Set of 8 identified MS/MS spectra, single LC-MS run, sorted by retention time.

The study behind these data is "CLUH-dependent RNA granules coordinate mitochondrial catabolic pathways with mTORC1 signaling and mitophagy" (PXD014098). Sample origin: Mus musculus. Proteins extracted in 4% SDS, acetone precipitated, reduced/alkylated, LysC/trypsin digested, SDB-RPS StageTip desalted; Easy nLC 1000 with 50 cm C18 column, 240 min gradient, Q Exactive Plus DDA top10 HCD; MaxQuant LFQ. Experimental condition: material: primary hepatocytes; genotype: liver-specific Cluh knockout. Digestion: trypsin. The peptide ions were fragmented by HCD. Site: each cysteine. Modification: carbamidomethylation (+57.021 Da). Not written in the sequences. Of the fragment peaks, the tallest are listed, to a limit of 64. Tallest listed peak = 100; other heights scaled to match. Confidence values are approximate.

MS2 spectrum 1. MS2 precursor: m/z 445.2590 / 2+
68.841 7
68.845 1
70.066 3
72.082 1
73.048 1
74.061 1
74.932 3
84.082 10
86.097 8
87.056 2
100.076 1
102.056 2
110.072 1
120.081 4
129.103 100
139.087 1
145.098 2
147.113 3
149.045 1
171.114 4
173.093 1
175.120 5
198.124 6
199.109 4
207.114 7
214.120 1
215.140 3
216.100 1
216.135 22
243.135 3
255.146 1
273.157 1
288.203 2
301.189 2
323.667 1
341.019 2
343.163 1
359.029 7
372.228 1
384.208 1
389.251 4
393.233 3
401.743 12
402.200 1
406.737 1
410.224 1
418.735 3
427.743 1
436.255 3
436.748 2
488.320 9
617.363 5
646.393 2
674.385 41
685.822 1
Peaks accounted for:
175.120  y1
288.203  y2
389.251  y3
488.320  y4
617.363  y5
674.385  y6
401.743  y7²⁺
216.135  b2
273.157  b3
402.200  b4
372.228  y3-NH3
393.233  y7-NH3²⁺
198.124  b2-H2O
199.109  b2-NH3
255.146  b3-H2O
436.255  parent-H2O²⁺
436.748  parent-NH3²⁺
215.140  internal-TL
72.082  imm(V)
74.061  imm(T)
84.082  imm(K-NH3)
86.097  imm(L/I)
102.056  imm(E)
Ranking:
#1 SKGEVTLR (confidence 0.99)
Matched intensity: 47%
Measured neutral mass: 888.503 Da

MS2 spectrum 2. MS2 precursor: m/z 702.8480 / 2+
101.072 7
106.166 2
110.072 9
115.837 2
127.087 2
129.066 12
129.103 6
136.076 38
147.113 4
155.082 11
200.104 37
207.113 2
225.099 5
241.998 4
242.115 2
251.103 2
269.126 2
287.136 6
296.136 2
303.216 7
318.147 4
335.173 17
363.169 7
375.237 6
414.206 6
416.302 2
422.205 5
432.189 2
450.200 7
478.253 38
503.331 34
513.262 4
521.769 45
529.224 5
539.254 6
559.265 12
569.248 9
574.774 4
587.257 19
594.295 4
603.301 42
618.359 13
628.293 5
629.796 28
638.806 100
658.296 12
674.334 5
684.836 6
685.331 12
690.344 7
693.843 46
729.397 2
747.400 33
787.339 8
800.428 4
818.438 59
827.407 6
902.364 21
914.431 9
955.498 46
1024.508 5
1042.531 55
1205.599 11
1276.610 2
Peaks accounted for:
147.113  y1
303.216  y2
416.302  y3
503.331  y4
618.359  y5
747.400  y6
818.438  y7
955.498  y8
478.253  y8²⁺
1042.531  y9
521.769  y9²⁺
1205.599  y10
603.301  y10²⁺
674.334  y12²⁺
129.066  b2
200.104  b3
363.169  b4
450.200  b5
587.257  b6
658.296  b7
787.339  b8
902.364  b9
629.796  b12²⁺
129.103  y1-H2O
729.397  y6-H2O
800.428  y7-H2O
594.295  y10-H2O²⁺
432.189  b5-H2O
569.248  b6-H2O
101.072  a2
335.173  a4
422.205  a5
559.265  a6
693.843  parent-H2O²⁺
225.099  internal-SH
251.103  internal-YS
296.136  internal-SHA
110.072  imm(H)
136.076  imm(Y)
Ranking:
#1 GAAYSHAEDSIRK (confidence 0.99)
Matched intensity: 76%
Measured neutral mass: 1403.681 Da

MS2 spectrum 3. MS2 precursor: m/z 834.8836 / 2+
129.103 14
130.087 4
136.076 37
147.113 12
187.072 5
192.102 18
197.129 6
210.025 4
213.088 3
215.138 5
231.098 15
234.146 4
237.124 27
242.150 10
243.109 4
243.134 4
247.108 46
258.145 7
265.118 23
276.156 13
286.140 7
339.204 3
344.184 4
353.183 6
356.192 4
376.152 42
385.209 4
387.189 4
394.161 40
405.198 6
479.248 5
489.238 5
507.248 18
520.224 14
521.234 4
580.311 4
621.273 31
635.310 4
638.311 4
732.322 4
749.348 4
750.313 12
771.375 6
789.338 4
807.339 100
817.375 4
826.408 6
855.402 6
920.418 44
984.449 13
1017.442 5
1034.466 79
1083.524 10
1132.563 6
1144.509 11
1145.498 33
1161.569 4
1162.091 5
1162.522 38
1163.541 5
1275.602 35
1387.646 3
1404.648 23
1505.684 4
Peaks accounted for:
147.113  y1
276.156  y2
405.198  y3
520.224  y4
621.273  y5
750.313  y6
807.339  y7
920.418  y8
1034.466  y9
1162.522  y10
1275.602  y11
638.311  y11²⁺
1404.648  y12
1505.684  y13
265.118  b2
394.161  b3
507.248  b4
635.310  b5
749.348  b6
129.103  y1-H2O
130.087  y1-NH3
258.145  y2-H2O
387.189  y3-H2O
789.338  y7-H2O
1017.442  y9-NH3
1144.509  y10-H2O
1145.498  y10-NH3
247.108  b2-H2O
376.152  b3-H2O
489.238  b4-H2O
732.322  b6-NH3
237.124  a2
479.248  a4
187.072  internal-GE
213.088  internal-TE-H2O
215.138  internal-EL-CO
231.098  internal-TE
242.150  internal-LQ
243.109  internal-QN
243.134  internal-EL
344.184  internal-TEL
356.192  internal-LQN
136.076  imm(Y)
Ranking:
#1 YTELQNLGETDEEK (confidence 0.99)
Matched intensity: 86%
Measured neutral mass: 1667.753 Da

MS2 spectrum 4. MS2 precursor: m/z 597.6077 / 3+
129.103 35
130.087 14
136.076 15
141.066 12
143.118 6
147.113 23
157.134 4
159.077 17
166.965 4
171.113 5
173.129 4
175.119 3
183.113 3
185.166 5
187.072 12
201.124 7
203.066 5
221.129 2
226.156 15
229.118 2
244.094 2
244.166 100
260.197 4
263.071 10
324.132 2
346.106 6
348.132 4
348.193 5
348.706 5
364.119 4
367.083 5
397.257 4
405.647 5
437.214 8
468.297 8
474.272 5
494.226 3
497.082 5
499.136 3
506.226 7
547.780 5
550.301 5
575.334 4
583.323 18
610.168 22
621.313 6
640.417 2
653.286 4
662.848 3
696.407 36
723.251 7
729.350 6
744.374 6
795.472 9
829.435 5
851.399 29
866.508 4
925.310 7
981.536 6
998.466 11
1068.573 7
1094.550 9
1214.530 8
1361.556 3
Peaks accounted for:
147.113  y1
244.166  y2
1094.550  y9
547.780  y9²⁺
621.313  y10²⁺
729.350  y12²⁺
187.072  b2
129.103  y1-H2O
130.087  y1-NH3
226.156  y2-H2O
159.077  a2
346.106  internal-M(ox)DT-H2O
364.119  internal-M(ox)DT
474.272  internal-PTFK
506.226  internal-KFDD
Ranking:
#1 GEM(ox)DTFPTFKFDDPK (confidence 0.90)
Matched intensity: 43%
Measured neutral mass: 1789.801 Da

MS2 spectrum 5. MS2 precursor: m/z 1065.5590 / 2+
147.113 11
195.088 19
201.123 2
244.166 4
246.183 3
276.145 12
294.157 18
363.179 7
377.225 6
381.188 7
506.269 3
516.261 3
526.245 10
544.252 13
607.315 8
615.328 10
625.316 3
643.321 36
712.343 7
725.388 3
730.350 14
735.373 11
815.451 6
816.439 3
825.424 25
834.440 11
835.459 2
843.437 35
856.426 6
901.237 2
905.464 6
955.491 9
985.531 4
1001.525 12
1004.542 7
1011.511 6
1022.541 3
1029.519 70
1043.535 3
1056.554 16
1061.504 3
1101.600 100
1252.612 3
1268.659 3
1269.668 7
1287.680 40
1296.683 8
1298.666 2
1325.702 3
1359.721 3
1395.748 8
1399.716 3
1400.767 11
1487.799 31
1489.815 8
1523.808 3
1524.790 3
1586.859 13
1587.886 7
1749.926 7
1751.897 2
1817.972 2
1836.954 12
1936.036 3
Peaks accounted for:
147.113  y1
246.183  y2
377.225  y3
506.269  y4
607.315  y5
735.373  y6
834.440  y7
1004.542  y9
1101.600  y10
1287.680  y11
1400.767  y12
1487.799  y13
1586.859  y14
1749.926  y15
1836.954  y16
1936.036  y17
195.088  b2
294.157  b3
381.188  b4
544.252  b5
643.321  b6
730.350  b7
843.437  b8
1029.519  b9
1296.683  b12
1395.748  b13
1523.808  b14
816.439  y7-H2O
1269.668  y11-H2O
276.145  b3-H2O
363.179  b4-H2O
526.245  b5-H2O
625.316  b6-H2O
712.343  b7-H2O
825.424  b8-H2O
1011.511  b9-H2O
516.261  a5
615.328  a6
1001.525  a9
1056.554  parent-H2O²⁺
201.123  internal-SL
Ranking:
#1 HGVSYVSLWPGLVQTEMVK (confidence 0.99)
Matched intensity: 87%
Measured neutral mass: 2129.103 Da

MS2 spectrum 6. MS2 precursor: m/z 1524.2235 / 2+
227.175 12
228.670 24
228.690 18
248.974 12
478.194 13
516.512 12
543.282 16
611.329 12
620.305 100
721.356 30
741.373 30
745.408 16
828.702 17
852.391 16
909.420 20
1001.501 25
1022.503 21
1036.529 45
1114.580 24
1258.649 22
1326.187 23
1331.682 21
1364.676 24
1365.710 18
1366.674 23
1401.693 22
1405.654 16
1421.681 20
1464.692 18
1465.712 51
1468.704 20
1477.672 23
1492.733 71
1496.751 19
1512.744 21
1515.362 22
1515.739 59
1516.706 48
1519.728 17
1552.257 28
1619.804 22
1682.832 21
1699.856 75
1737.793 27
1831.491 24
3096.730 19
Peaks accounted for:
620.305  y6
721.356  y7
852.391  y8
909.420  y9
1022.503  y10
611.329  b6
1001.501  b9
1114.580  b10
1515.739  b14
Ranking:
#1 GVFHGIENFINEASYM(ox)SILGMTPGFGDK (confidence 0.90)
Matched intensity: 25%
Measured neutral mass: 3046.432 Da

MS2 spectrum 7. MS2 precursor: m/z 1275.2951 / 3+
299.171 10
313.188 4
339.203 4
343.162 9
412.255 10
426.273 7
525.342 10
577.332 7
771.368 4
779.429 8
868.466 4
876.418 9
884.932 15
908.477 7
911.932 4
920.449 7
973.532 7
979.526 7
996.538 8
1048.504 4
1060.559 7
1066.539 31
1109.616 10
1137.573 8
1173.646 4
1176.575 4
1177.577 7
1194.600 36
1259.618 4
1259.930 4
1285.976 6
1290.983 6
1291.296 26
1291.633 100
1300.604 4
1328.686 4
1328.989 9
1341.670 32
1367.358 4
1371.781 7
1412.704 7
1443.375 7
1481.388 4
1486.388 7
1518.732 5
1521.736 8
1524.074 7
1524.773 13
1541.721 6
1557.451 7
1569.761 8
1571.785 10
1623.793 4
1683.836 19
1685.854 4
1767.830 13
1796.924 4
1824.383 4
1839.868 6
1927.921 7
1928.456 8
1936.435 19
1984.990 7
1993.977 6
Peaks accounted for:
577.332  y5
779.429  y7
908.477  y8
1066.539  y10
1137.573  y11
1194.600  y12
1341.670  y13
1683.836  y16
1796.924  y17
1984.990  y19
1541.721  b13
771.368  b13²⁺
884.932  b15²⁺
920.449  b16²⁺
1177.577  y12-NH3
876.418  b15-NH3²⁺
911.932  b16-NH3²⁺
299.171  internal-NLA
343.162  internal-IND
Ranking:
#1 QVNHIEQSEFSLENLASTINDLFGAGTETTSTTLR (confidence 0.90)
Matched intensity: 36%
Measured neutral mass: 3822.863 Da

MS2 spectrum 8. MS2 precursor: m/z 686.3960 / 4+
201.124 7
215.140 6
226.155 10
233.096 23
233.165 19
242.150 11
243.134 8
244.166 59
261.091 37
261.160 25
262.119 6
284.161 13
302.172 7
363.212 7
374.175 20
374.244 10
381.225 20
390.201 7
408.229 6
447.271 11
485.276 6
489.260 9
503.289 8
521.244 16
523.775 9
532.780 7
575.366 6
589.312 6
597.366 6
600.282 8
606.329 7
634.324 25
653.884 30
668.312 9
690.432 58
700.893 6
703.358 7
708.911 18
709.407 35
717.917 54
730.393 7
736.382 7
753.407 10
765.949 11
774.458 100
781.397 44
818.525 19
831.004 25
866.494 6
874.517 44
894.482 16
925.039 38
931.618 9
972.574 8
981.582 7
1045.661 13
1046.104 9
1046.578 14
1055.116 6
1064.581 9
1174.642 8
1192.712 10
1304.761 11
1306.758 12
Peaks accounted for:
244.166  y2
381.225  y3
690.432  y6
818.525  y7
931.618  y8
1045.661  y9
1306.758  y11
653.884  y11²⁺
717.917  y12²⁺
774.458  y13²⁺
831.004  y14²⁺
874.517  y15²⁺
925.039  y16²⁺
981.582  y17²⁺
1055.116  y18²⁺
261.091  b2
374.175  b3
521.244  b4
634.324  b5
781.397  b6
894.482  b7
226.155  y2-H2O
363.212  y3-H2O
709.407  y12-NH3²⁺
765.949  y13-NH3²⁺
972.574  y17-H2O²⁺
1046.104  y18-H2O²⁺
233.096  a2
606.329  a5
753.407  a6
201.124  internal-SI
215.140  internal-LT
233.165  internal-LF-CO
242.150  internal-LQ
243.134  internal-EL
261.160  internal-LF
262.119  internal-NF
284.161  internal-LTS-H2O
302.172  internal-LTS
374.244  internal-LFL
390.201  internal-ELF
408.229  internal-FLF
447.271  internal-PLVH
503.289  internal-ELFL
Ranking:
#1 MELFLFLTSILQNFNLKPLVHPK (confidence 0.90)
Matched intensity: 84%
Measured neutral mass: 2741.555 Da